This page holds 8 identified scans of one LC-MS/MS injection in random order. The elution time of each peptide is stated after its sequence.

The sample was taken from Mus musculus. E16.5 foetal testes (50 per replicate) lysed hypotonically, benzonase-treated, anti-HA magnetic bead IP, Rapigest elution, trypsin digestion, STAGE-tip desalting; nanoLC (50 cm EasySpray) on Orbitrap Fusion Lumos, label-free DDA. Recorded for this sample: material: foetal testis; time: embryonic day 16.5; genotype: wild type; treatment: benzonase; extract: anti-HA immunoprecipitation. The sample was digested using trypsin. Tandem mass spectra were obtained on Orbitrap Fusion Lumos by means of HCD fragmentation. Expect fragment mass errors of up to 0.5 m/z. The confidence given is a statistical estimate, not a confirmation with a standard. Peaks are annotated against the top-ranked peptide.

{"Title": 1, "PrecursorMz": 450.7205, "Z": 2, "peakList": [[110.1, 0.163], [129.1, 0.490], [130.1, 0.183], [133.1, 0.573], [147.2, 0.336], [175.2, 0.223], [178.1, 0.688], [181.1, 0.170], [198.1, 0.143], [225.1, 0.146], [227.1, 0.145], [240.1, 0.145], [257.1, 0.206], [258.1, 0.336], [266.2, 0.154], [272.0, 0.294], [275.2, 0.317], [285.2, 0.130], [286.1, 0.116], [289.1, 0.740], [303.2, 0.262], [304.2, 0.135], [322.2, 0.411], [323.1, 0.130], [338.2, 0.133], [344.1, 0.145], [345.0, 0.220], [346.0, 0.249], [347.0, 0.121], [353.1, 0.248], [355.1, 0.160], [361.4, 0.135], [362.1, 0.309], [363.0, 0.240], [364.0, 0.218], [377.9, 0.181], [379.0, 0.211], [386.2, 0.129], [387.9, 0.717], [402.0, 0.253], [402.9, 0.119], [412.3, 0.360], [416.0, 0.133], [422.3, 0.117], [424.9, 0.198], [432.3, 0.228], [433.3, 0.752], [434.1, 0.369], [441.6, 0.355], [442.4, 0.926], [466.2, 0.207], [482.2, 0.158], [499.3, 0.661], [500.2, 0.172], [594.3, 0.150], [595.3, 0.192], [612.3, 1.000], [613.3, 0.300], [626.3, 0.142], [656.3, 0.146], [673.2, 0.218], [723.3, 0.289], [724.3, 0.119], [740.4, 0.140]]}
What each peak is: imm(H) = 110.1, y1-H2O = 129.1, a1 = 133.1, y1 = 147.2, b2-NH3 = 272.0, y2 = 275.2, b2 = 289.1, y3 = 412.3, prec-H2O++ = 441.6, y4-NH3 = 482.2, y4 = 499.3, y4 iso1 = 500.2, y5 = 612.3, y5 iso1 = 613.3, b5 = 626.3, y6 = 740.4
Proposed peptide: C[Carbamidomethyl]QLSHQK [99%]
Recorded at 24.8 min

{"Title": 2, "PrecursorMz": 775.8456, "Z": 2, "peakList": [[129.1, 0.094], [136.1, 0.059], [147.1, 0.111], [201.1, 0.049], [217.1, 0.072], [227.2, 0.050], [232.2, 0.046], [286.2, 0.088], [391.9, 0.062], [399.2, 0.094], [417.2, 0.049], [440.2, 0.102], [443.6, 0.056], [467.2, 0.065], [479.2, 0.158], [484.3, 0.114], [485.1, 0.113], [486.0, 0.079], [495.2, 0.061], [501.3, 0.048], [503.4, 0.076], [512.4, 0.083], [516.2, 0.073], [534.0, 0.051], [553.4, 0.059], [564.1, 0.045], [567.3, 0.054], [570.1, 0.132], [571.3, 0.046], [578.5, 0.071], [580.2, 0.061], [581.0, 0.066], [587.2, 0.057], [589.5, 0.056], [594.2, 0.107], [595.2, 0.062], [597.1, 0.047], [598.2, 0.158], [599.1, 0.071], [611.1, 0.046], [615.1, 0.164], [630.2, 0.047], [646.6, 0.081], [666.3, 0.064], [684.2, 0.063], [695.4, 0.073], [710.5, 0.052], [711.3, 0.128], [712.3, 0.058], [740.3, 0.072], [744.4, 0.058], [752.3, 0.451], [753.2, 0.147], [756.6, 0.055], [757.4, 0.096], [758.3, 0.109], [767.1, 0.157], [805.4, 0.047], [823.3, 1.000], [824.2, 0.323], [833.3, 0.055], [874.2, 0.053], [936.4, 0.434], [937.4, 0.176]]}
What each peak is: b2 = 217.1, y2 = 232.2, y4 = 479.2, a6 = 587.2, y5 = 594.2, b6-H2O = 597.1, b6-NH3 = 598.2, b6-NH3 iso1 = 599.1, b6 = 615.1, y6 = 695.4, b7-NH3 = 711.3, b7-NH3 iso1 = 712.3, y7 = 752.3, y7 iso1 = 753.2, prec-H2O++ = 767.1, y8-H2O = 805.4, y8 = 823.3, y8 iso1 = 824.2, y9 = 936.4, y9 iso1 = 937.4
Proposed peptide: SENGNLIAGTDSC[Carbamidomethyl]GR [99%]
Recorded at 54.8 min

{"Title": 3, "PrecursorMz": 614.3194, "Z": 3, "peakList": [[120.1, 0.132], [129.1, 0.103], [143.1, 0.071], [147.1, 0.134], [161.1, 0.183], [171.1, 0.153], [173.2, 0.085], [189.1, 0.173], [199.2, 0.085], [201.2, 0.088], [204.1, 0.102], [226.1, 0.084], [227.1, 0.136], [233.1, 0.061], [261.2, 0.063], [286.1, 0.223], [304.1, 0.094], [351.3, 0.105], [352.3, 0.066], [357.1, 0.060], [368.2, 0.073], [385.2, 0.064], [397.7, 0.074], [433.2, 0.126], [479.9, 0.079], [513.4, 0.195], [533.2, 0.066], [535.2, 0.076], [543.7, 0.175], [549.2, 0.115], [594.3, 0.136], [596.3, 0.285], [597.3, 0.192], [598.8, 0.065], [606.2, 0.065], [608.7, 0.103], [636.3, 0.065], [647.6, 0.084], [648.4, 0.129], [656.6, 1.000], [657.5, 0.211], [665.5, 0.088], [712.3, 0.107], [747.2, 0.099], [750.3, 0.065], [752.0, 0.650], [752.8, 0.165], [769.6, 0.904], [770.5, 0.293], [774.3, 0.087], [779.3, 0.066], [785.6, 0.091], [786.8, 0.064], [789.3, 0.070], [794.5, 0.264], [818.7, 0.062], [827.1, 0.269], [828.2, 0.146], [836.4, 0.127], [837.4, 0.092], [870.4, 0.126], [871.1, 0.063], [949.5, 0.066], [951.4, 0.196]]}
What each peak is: imm(F) = 120.1, y1-H2O = 129.1, y1 = 147.1, a2 = 161.1, b2-H2O = 171.1, b2 = 189.1, y2 = 204.1, b3-H2O = 286.1, b3 = 304.1, y3 = 351.3, y5 = 535.2, y10++ = 543.7, b11-H2O++ = 594.3, y6 = 636.3, y12++ = 656.6, y14++ = 769.6, y15++ = 827.1, y8 = 836.4, y16++ = 870.4, y9 = 949.5
Proposed peptide: TSDPEPQHLSLTALFGK [99%]
Recorded at 97.7 min

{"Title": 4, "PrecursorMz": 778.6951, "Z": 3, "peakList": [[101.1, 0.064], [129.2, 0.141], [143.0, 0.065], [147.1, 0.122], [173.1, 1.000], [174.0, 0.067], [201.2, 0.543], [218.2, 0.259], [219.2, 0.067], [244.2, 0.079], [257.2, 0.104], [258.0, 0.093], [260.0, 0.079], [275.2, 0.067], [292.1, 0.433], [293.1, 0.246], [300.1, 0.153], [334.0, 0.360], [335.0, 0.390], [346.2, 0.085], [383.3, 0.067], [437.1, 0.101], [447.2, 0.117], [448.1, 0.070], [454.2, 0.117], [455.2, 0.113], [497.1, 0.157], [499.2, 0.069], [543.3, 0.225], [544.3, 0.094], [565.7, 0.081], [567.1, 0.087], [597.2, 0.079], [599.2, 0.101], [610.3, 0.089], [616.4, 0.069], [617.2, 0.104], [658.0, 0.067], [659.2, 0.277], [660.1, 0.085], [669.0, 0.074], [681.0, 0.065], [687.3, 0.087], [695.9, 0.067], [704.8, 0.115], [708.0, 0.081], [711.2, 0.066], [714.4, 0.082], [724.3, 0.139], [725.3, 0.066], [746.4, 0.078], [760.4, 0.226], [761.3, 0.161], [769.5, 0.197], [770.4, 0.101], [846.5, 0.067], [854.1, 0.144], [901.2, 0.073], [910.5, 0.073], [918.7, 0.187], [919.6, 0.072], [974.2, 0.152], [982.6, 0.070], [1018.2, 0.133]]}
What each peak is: y1 = 147.1, a2 = 173.1, b2 = 201.2, y2-H2O = 257.2, y2 = 275.2, b3 = 300.1, y3 = 346.2, y4 = 447.2, b5 = 499.2, y5 = 610.3, y6 = 711.2, y12++ = 724.3, b13-H2O++ = 746.4, a7 = 760.4, y14++ or b15-H2O++ = 854.1, y15++ = 918.7, y16++ = 982.6, y17++ = 1018.2
Proposed peptide: TVVAQEC[Carbamidomethyl]VHQNENNTYTAQK [99%]
Recorded at 47.5 min

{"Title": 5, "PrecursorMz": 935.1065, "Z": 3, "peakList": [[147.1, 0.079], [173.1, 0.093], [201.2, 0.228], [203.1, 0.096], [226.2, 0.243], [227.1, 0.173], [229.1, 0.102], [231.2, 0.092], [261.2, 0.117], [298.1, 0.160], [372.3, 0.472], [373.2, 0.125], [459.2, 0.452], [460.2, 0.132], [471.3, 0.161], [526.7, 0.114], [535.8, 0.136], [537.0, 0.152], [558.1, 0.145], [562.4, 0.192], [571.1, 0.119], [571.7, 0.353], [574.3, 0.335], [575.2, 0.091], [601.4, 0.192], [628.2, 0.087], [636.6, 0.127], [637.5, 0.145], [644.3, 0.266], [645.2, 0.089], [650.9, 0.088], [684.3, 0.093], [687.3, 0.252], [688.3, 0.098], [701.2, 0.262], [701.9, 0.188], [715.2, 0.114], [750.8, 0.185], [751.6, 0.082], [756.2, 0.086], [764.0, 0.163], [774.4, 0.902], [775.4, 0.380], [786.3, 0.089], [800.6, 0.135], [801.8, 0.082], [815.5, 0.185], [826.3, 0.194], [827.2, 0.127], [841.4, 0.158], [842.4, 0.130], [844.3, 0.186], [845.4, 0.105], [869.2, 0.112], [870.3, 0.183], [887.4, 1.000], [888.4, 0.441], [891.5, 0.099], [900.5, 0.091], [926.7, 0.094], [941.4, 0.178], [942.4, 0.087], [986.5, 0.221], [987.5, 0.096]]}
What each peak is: y1 = 147.1, a2 = 173.1, b3 = 298.1, y3 = 372.3, y3 iso1 = 373.2, y4 = 459.2, y4 iso1 = 460.2, b8++ = 471.3, b9++ = 535.8, b10++ = 571.7, y5 = 574.3, y5 iso1 = 575.2, b6 = 684.3, y6 = 687.3, y6 iso1 = 688.3, b12++ = 701.2, b13++ = 750.8, y7 = 774.4, y7 iso1 = 775.4, b14++ = 815.5, b7-H2O = 826.3, b7-H2O iso1 = 827.2, b7 = 844.3, b7 iso1 = 845.4, y8 = 887.4, y8 iso1 = 888.4, b16-H2O++ = 900.5, b8 = 941.4, b8 iso1 = 942.4, y9 = 986.5, y9 iso1 = 987.5
Proposed peptide: EAPKEEC[Carbamidomethyl]PEAMEVETSVISIDSPQK [99%]
Recorded at 90.5 min

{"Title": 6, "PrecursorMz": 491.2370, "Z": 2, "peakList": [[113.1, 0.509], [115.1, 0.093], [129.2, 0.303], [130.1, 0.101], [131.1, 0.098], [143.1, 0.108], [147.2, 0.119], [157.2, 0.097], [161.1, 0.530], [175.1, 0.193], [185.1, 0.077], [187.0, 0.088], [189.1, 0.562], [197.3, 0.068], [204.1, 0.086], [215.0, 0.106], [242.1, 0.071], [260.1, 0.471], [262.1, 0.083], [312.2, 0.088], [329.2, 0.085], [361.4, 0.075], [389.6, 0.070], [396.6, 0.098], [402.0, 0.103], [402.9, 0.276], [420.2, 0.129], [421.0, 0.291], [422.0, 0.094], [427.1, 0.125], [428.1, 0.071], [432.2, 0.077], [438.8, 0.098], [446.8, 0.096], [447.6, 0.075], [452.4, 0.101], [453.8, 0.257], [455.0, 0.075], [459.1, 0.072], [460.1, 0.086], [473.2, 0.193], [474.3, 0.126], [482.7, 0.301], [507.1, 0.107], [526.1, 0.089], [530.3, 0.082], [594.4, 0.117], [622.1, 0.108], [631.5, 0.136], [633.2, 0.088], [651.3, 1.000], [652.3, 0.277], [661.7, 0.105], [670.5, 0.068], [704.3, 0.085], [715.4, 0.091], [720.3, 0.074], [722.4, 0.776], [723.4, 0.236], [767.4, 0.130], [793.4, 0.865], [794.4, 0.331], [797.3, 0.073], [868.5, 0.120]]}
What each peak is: y1-H2O = 129.2, y1 = 147.2, a2 = 161.1, b2 = 189.1, b3-H2O = 242.1, b3 = 260.1, y4 = 420.2, y5 = 507.1, y6 = 594.4, y7 = 651.3, y7 iso1 = 652.3, y8-H2O = 704.3, y8 = 722.4, y8 iso1 = 723.4, y9 = 793.4, y9 iso1 = 794.4
Proposed peptide: GMAAGSSSSVK [99%]
Recorded at 31.8 min

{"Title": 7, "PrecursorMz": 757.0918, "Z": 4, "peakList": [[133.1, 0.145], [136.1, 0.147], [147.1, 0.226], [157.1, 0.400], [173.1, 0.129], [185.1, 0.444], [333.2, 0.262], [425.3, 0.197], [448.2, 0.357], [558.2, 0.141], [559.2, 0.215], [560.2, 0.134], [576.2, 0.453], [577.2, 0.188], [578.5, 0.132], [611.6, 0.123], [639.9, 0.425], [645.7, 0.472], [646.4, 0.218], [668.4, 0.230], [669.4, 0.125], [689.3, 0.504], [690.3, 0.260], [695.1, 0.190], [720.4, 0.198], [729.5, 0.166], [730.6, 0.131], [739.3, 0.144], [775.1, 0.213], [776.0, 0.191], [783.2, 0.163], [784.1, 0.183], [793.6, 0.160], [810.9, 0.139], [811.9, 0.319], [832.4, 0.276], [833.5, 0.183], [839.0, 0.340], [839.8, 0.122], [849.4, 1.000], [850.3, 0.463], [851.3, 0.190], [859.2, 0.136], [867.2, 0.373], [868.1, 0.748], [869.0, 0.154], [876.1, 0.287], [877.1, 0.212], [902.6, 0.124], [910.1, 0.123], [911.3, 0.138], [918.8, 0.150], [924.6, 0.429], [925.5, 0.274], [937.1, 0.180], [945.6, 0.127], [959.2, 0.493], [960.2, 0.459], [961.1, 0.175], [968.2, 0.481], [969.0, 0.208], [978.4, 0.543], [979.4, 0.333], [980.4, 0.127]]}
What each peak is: y1 = 147.1, a2 = 157.1, b2 = 185.1, y3 = 333.2, y7++ = 425.3, y4 = 448.2, y5-NH3 = 559.2, y5 = 576.2, y5 iso1 = 577.2, b17+++ = 645.7, y6 = 689.3, y6 iso1 = 690.3, b7 = 720.4, y13++ = 739.3, b13++ = 775.1, y7-NH3 = 832.4, b14++ or y21+++ = 839.0, y7 = 849.4, y7 iso1 = 850.3, b15++ = 867.2, b16++ = 924.6, b17++ = 968.2, y8 = 978.4, y8 iso1 = 979.4
Proposed peptide: LALDVAHIHEEC[Carbamidomethyl]C[Carbamidomethyl]QGNSLEC[Carbamidomethyl]LQDGEK [99%]
Recorded at 82.0 min

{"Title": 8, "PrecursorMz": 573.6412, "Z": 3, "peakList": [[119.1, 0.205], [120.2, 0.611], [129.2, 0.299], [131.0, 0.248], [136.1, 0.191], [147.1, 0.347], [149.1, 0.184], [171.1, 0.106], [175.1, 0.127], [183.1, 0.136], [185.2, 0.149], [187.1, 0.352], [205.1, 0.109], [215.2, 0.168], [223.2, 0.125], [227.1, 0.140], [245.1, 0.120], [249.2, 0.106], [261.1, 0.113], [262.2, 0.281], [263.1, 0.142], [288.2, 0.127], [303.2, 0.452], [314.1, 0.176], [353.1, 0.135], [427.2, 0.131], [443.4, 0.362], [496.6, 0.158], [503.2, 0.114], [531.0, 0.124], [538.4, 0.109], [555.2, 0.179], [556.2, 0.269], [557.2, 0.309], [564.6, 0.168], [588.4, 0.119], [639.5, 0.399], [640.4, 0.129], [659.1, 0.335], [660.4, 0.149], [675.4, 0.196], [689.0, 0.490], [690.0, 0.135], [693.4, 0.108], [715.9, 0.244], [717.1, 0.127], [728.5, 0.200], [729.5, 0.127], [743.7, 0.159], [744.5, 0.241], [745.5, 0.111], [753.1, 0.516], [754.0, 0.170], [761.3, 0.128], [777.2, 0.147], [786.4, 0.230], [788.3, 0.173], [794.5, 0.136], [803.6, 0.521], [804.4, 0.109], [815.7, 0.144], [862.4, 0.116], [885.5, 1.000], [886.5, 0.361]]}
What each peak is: y1 = 175.1, a2 = 187.1, b2 = 215.2, y2 = 303.2, y11++ = 639.5, y5 or b6 = 660.4, y12++ = 689.0, y13++ = 753.1, y6 = 788.3, y14++ = 803.6
Proposed peptide: ITQVSMASLKELDQR [99%]
Recorded at 79.5 min